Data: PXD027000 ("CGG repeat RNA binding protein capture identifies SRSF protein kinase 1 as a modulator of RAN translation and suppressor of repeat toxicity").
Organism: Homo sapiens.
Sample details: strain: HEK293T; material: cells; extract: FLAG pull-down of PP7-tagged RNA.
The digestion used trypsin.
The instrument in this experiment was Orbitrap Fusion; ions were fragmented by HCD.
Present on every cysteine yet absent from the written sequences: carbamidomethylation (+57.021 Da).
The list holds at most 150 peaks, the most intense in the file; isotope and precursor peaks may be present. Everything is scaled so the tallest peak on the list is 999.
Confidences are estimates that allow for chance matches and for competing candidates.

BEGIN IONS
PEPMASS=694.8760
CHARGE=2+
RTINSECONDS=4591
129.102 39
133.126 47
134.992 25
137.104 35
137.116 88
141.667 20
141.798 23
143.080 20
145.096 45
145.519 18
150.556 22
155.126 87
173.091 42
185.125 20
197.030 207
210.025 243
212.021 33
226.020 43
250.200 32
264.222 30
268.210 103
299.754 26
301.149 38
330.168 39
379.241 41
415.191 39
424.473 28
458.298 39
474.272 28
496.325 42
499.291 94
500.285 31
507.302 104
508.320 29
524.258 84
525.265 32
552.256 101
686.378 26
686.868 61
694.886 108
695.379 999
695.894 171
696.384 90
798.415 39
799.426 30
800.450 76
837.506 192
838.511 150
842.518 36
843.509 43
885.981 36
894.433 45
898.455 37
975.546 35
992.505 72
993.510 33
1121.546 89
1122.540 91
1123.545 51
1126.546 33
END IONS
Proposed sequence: TAQNHPMLVELK[Label:13C(6)15N(2)] (very high)
Mods: a heavy SILAC label on K12 | Chemical formula: C54[13C]6H101N15[15N]2O18S | Calculated monoisotopic mass: 1387.7373 Da | Precursor error: +0.1 ppm | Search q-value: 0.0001 | From protein: U6 snRNA-associated Sm-like protein LSm4 (LSM4, Q9Y4Z0) | Residues: 9-20 | Observed mass: 1387.737 Da
Ion assignments:
- y1-18, 137.12
- a2, 145.10
- y1, 155.13
- b2, 173.09
- y2-18, 250.20
- y2, 268.21
- b3, 301.15
- y3-18, 379.24
- b4, 415.19
- y4, 496.33
- a5, 524.26
- a5 13C, 525.27
- b5, 552.26
- y7, 837.51
- y7 13C, 838.51
- b9, 992.51
- b9 13C, 993.51
- b10, 1121.55
- b10 13C, 1122.54
- b10 13C2, 1123.55